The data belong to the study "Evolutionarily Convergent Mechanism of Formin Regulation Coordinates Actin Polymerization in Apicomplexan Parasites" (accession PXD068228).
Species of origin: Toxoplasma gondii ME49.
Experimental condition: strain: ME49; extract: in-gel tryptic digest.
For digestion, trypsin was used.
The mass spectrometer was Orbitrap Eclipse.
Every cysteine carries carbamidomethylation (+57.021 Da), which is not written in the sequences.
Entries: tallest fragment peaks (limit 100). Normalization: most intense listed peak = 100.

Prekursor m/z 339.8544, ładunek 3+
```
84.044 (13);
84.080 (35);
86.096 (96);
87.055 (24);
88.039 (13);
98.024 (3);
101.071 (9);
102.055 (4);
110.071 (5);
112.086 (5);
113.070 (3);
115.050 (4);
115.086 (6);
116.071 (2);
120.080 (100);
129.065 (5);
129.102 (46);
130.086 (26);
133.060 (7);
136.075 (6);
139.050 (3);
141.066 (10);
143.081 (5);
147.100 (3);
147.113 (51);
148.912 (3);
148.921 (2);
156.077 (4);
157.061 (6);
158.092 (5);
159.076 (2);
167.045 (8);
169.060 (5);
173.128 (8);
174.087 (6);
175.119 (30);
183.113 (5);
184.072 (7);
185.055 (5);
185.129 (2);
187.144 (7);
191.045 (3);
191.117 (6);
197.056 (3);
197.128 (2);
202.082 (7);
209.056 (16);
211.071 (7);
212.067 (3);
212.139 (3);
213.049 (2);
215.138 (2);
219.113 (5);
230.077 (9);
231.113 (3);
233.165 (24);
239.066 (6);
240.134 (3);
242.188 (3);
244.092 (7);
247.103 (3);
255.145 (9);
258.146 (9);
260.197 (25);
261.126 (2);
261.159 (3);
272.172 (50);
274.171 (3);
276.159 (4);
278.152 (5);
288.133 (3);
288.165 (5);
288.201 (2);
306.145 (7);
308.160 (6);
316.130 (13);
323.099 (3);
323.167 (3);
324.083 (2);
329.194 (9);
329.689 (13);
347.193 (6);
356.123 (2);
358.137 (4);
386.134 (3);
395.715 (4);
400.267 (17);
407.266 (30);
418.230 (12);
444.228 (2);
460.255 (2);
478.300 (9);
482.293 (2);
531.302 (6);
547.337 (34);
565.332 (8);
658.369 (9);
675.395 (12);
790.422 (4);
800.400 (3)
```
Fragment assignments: y1 at 175.119, y2 at 272.172, y3 at 400.267, y4 at 547.337, y4^2+ at 274.171, y5 at 675.395, y6 at 790.422, y6^2+ at 395.715, y1-NH3 at 158.092, y2-NH3 at 255.145, y5-NH3 at 658.369, y5-NH3^2+ at 329.689, y7-NH3^2+ at 444.228, int(NDQ) at 358.137, imm. Q-NH3 at 84.044, imm. K-NH3 at 84.080, imm. L/I at 86.096, imm. N at 87.055, imm. D at 88.039, imm. Q at 101.071, imm. R-NH3 at 112.086, imm. F at 120.080
Peptide: LNDQFKPR
Posterior probability: 99%
Modified residues: none
Molecular formula: C45H72N14O13
Calculated monoisotopic mass: 1016.5403 Da
Matched intensity: 46%
Cleavages seen: 6 of 7
Stretches of unproven order: L1-N2